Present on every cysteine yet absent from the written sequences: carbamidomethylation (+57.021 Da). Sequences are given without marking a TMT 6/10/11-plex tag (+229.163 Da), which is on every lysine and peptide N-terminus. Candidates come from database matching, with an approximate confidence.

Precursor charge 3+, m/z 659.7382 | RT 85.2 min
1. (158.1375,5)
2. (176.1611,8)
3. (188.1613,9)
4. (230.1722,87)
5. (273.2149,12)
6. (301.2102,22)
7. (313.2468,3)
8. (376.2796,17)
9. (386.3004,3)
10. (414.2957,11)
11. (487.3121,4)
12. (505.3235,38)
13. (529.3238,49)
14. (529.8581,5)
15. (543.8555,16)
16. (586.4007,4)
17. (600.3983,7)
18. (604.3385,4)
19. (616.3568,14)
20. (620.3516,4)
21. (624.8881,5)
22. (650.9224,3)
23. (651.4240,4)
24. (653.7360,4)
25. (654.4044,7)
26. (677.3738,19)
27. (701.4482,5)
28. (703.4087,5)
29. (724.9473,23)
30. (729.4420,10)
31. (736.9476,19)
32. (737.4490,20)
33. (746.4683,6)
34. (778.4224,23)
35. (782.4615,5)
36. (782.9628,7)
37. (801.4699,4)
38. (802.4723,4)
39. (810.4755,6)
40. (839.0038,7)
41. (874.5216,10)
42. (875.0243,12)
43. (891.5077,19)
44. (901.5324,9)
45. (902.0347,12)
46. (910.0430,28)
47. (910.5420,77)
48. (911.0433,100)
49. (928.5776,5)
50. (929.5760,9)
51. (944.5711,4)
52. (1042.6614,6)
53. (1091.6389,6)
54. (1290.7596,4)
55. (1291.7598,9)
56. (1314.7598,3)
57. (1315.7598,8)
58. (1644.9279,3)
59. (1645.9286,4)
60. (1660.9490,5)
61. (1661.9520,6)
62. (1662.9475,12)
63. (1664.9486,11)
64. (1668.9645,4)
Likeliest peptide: ALDSLKLTGDEK
Probability: 0.99
Other candidates: n/a
PTMs: only the fixed ones
Molecular formula: C79[13C]12H156N17[15N]3O27
Precursor mass error: +8.4 ppm
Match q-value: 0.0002
Species: Desulfitobacterium hafniense
Order not shown by the fragments: none
Peak assignments:
- cleaved tag, 230.17
- a1, 273.21
- b1, 301.21
- y1, 376.28
- a2, 386.30
- b2, 414.30
- y2-H2O, 487.31
- y2, 505.32
- b3, 529.32
- b6(2+), 543.86
- b7(2+), 600.40
- b4, 616.36
- y3, 620.35
- y7(2+), 624.89
- b8(2+), 650.92
- b8(2+)+i, 651.42
- prec-H2O(3+), 653.74
- y4, 677.37
- a5, 701.45
- y9(2+), 724.95
- b5, 729.44
- b10(2+), 736.95
- b10(2+)+i, 737.45
- y5, 778.42
- y10(2+), 782.46
- y10(2+)+i, 782.96
- b11(2+), 801.47
- y11(2+), 839.00
- y6, 891.51

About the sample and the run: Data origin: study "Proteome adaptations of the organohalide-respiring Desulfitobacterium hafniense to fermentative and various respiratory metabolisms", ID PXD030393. The material is from Desulfitobacterium hafniense DCB-2. The sample: strain: DCB-2; material: cells; extract: OFF-Gel peptide fraction; fraction: 02. The peptides result from digestion with trypsin. How were the spectra acquired? On Orbitrap Fusion Lumos, using HCD.